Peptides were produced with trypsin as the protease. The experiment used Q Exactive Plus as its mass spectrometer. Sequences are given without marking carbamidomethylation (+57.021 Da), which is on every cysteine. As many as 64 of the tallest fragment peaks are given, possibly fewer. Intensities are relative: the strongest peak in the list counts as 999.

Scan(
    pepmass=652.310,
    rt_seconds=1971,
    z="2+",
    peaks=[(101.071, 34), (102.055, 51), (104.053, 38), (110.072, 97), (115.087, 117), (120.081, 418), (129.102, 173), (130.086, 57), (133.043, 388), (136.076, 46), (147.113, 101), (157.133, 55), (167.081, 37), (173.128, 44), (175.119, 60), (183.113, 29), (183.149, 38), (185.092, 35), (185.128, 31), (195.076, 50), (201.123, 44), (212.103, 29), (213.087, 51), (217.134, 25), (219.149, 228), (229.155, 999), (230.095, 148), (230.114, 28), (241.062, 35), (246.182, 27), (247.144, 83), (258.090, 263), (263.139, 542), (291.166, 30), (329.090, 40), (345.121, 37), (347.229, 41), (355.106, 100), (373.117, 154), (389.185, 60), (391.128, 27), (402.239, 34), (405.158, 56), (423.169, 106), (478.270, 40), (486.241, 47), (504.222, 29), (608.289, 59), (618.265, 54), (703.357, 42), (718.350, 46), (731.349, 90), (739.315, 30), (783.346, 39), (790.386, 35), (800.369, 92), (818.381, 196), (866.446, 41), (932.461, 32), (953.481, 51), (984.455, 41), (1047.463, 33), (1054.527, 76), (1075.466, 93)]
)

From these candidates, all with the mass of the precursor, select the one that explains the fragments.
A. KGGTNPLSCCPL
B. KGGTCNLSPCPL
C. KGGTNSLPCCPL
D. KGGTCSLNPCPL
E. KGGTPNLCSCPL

B = KGGTCNLSPCPL. b and y ions with a match: 3 for A, 8 for B, 3 for C, 6 for D and 3 for E.

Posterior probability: 99%
Ions assigned:
- 229.155: y2
- 389.185: y3
- 486.241: y4
- 504.222: b5
- 618.265: b6
- 731.349: b7
- 818.381: b8
- 1075.466: b10
- 800.369: b8-18
- 703.357: a7
- 790.386: a8
- 345.121: internal SPC
- 133.043: imm. C(cam)